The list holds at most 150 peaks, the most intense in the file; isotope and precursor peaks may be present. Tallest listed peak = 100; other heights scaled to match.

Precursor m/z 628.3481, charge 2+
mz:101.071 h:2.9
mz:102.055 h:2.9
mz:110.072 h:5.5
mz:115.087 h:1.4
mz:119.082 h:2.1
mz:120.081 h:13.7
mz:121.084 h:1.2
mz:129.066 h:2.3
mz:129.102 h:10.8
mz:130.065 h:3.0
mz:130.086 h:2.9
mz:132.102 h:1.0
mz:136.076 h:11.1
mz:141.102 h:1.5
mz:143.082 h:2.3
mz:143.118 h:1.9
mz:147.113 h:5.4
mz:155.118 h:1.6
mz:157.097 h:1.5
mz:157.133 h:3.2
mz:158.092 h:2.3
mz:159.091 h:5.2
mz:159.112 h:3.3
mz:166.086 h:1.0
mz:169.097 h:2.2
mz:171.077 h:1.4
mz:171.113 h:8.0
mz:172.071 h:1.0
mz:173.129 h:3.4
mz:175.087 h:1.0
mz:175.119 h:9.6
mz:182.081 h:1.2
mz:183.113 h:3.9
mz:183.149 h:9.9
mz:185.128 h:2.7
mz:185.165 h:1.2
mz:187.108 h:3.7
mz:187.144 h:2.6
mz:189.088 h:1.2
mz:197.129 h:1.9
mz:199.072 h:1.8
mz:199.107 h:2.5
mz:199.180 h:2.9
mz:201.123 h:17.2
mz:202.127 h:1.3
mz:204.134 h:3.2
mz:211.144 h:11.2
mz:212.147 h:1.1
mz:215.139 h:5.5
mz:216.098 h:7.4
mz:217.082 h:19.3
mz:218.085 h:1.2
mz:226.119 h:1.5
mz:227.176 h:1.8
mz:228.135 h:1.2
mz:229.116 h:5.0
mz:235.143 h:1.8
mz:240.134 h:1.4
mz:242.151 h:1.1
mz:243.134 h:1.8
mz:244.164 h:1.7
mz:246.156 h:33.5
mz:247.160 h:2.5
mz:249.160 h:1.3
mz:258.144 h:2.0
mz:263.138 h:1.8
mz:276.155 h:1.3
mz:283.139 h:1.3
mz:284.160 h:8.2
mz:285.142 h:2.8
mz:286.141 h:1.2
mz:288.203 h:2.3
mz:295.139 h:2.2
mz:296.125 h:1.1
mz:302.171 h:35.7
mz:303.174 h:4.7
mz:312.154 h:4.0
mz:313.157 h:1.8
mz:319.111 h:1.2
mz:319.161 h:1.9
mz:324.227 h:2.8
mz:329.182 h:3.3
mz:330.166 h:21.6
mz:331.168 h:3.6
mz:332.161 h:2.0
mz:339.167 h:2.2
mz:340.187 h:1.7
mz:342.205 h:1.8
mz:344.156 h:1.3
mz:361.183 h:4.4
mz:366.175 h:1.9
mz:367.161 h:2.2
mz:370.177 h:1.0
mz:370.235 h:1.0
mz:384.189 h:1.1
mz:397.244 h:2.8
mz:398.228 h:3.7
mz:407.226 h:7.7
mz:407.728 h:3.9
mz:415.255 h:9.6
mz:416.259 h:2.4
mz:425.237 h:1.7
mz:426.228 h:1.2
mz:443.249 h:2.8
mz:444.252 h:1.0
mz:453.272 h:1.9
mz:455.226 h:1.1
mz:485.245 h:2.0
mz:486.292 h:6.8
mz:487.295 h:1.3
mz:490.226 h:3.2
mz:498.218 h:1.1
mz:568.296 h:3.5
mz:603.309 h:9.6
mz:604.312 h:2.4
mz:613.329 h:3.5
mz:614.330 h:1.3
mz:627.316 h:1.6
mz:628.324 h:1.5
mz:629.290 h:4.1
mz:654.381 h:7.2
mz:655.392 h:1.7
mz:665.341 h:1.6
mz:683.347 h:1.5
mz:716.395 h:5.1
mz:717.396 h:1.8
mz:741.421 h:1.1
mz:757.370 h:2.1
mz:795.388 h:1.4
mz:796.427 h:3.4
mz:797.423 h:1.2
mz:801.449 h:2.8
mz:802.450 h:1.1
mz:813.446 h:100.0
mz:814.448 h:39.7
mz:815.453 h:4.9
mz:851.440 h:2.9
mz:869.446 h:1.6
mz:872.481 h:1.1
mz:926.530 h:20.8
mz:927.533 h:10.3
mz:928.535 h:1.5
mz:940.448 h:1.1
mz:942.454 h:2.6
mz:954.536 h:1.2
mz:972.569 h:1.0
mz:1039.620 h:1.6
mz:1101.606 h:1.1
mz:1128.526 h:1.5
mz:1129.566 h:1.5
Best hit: TN(deam)IIPIIEDAR
Match confidence: near certain
Not ruled out: -
Monoisotopic mass: 1254.6820 Da
Precursor error: -0.3 ppm
Intensity explained: 64%
Bonds covered: 9 of 10
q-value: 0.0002
Protein: rRNA 2'-O-methyltransferase fibrillarin (Fib, Q9W1V3)
Observed mass: 1254.682 Da
Stretches of unproven order: T1-N2
Ions assigned: 102.055 imm E, 158.092 y1-NH3, 175.119 y1, 183.149 internal-IP-CO, 189.088 a2, 199.072 b2-H2O, 199.180 internal-II-CO, 201.123 internal-N(deam)I-CO, 202.127 internal-N(deam)I-CO isotope, 211.144 internal-IP, 212.147 internal-IP isotope, 215.139 internal-IE-CO, 217.082 b2, 218.085 b2 isotope, 227.176 internal-II, 229.116 internal-N(deam)I, 243.134 internal-IE, 246.156 y2, 247.160 y2 isotope, 302.171 a3, 303.174 a3 isotope, 312.154 b3-H2O, 313.157 b3-H2O isotope, 324.227 internal-IIP, 330.166 b3, 331.168 b3 isotope, 342.205 internal-N(deam)II, 344.156 y3-NH3, 361.183 y3, 407.226 y7 2+, 407.728 y7 2+ isotope, 415.255 a4, 416.259 a4 isotope, 425.237 b4-H2O, 426.228 b4-NH3, 443.249 b4, 444.252 b4 isotope, 453.272 internal-PIIE, 490.226 y4, 568.296 internal-PIIED, 603.309 y5, 604.312 y5 isotope, 716.395 y6, 717.396 y6 isotope, 796.427 y7-NH3, 813.446 y7, 814.448 y7 isotope, 815.453 y7 2nd isotope, 926.530 y8, 927.533 y8 isotope, 928.535 y8 2nd isotope, 1039.620 y9

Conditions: The biological source of the sample is Drosophila melanogaster. Digestion: trypsin. MS/MS on Q Exactive, fragmentation by HCD.